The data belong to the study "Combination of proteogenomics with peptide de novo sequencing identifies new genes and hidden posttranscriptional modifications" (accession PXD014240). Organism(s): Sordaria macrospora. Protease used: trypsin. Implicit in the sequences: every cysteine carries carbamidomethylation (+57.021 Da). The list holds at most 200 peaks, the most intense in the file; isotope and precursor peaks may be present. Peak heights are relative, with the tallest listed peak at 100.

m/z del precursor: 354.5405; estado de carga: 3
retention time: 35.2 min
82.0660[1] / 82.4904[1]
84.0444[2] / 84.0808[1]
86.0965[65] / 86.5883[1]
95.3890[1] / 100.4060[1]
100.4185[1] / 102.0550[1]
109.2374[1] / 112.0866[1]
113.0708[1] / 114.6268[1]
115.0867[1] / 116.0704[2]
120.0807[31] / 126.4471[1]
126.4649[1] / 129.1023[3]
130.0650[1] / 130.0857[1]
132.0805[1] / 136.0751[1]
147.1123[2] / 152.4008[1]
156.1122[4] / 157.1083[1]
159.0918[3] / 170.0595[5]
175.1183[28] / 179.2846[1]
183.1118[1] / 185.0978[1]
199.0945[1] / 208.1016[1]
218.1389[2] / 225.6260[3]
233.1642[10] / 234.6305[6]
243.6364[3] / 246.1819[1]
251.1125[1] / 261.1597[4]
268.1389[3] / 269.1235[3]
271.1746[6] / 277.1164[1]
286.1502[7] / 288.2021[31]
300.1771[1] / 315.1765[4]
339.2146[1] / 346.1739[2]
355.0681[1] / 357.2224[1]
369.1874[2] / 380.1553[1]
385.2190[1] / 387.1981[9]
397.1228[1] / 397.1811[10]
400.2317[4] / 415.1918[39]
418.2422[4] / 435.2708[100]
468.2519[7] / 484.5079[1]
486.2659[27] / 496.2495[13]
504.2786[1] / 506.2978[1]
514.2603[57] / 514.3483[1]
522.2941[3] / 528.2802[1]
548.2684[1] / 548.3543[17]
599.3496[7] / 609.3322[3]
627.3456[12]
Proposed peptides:
1. EREVLFLR | confident, 99%
Calculated mass: 1060.6029 Da | Mass error: -3.1 ppm | Protein: PWWP domain-containing protein (SMACR_04341, A0A8S9A1I4) | Taxon: Sordaria macrospora | Residues the ladder does not order: E1-R2
Annotation:
  84.0444 immonium E-H2O
  86.0965 immonium L/I
  102.0550 a1
  112.0866 immonium R-NH3
  120.0807 immonium F
  157.1083 y1-H2O
  175.1183 y1
  199.0945 b3-H2O 2+
  208.1016 b3 2+
  218.1389 y3 2+
  233.1642 int. LF-CO
  261.1597 int. LF
  268.1389 b2-H2O
  269.1235 b2-NH3
  271.1746 y2-NH3
  286.1502 b2
  288.2021 y2
  385.2190 int. REV
  387.1981 a3
  397.1811 b3-H2O
  415.1918 b3
  418.2422 y3-NH3
  435.2708 y3
  486.2659 a4
  496.2495 b4-H2O
  514.2603 b4
  548.3543 y4
  599.3496 a5
  609.3322 b5-H2O
  627.3456 b5